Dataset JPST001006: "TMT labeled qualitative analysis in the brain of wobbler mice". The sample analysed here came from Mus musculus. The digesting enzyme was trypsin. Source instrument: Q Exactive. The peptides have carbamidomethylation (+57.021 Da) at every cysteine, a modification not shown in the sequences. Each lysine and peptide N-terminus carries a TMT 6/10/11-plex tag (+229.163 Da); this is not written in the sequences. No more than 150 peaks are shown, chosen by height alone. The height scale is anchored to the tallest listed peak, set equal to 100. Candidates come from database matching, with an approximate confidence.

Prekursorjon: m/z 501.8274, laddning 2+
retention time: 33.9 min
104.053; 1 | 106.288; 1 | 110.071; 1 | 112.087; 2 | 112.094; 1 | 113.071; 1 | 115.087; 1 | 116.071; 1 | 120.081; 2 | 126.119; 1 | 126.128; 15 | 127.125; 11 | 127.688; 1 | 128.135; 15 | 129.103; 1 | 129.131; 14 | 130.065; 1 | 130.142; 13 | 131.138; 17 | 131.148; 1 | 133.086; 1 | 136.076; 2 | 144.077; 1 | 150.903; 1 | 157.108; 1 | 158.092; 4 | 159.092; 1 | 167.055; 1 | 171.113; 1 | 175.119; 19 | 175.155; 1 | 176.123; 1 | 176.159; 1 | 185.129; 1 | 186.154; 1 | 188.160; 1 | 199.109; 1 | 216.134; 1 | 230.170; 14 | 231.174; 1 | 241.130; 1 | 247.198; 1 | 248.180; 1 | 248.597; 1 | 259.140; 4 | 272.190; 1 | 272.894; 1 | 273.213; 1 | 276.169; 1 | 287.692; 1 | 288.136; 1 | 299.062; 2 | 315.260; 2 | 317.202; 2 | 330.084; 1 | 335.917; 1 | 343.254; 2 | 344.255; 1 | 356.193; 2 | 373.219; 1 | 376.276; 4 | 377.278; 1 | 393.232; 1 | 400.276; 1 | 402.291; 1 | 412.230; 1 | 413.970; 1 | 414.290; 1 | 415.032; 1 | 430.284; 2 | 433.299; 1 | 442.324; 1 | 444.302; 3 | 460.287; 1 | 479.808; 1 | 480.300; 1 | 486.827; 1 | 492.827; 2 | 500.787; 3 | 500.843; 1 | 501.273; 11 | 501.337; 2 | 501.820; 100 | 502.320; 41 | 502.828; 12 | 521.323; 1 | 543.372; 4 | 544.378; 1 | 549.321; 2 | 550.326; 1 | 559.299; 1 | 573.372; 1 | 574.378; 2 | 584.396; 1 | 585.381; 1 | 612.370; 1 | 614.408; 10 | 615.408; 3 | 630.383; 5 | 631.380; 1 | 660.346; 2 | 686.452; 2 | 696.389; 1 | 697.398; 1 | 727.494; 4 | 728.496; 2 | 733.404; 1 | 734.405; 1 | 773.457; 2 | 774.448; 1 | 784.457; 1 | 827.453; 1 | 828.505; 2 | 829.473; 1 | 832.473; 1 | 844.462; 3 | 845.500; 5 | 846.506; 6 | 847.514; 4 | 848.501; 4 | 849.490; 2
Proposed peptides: {"SLLAITR": 0.70, "SLLALTR": 0.10, "SLIALTR": 0.10}
Mass alone cannot separate the I and L versions.
Peak labels for the first candidate: 112.09 = immonium R-NH3, 126.12 = reporter ion, 126.13 = reporter ion, 127.13 = reporter ion, 128.14 = reporter ion, 129.13 = reporter ion, 130.14 = reporter ion, 131.14 = reporter ion, 131.15 = reporter ion, 157.11 = y1-H2O, 158.09 = y1-NH3, 175.12 = y1, 176.12 = y1+i, 230.17 = whole tag, 231.17 = whole tag+i, 259.14 = y2-NH3, 276.17 = y2, 317.20 = b1, 402.29 = a2, 430.28 = b2, 460.29 = y4, 492.83 = prec-H2O(2+), 543.37 = b3, 544.38 = b3+i, 573.37 = y5, 614.41 = b4, 615.41 = b4+i, 686.45 = y6, 727.49 = b5, 728.50 = b5+i